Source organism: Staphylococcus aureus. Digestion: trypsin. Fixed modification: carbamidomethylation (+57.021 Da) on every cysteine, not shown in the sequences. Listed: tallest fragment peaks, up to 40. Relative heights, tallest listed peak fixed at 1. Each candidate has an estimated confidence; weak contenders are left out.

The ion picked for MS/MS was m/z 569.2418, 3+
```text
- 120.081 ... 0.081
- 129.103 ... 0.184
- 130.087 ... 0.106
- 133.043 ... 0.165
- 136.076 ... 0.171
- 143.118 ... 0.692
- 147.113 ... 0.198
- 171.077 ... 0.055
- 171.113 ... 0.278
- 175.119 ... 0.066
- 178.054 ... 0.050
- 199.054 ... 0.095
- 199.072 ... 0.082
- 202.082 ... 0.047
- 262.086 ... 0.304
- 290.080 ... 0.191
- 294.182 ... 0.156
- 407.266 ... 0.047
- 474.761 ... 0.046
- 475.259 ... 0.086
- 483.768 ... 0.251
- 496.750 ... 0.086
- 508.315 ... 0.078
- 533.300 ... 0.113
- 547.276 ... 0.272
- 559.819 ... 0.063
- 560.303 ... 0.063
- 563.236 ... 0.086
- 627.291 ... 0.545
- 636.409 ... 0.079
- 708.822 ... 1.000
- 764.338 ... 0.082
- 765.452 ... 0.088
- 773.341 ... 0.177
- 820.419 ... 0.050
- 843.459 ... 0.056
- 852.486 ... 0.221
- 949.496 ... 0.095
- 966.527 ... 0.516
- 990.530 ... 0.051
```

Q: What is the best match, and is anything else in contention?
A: CEYCTTGRETLCR
How sure: 99%

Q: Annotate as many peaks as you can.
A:
y1: 175.119
y8++: 496.750
y9++: 547.276
y10++: 627.291
y11++: 708.822
y12++: 773.341
b2: 290.080
y12-H2O++: 764.338
a1: 133.043
a2: 262.086
precursor-H2O+++: 563.236
Y immonium: 136.076
Apparently also in the isolation window: AVNSEKTLFK, charge 2, m/z 568.82; its peaks: y1 147.113, b2 171.113, y2 294.182, y3 407.266, y4 508.315, y5 636.409, y6 765.452, b8 843.459, y7 852.486, y8 966.527, b9 990.530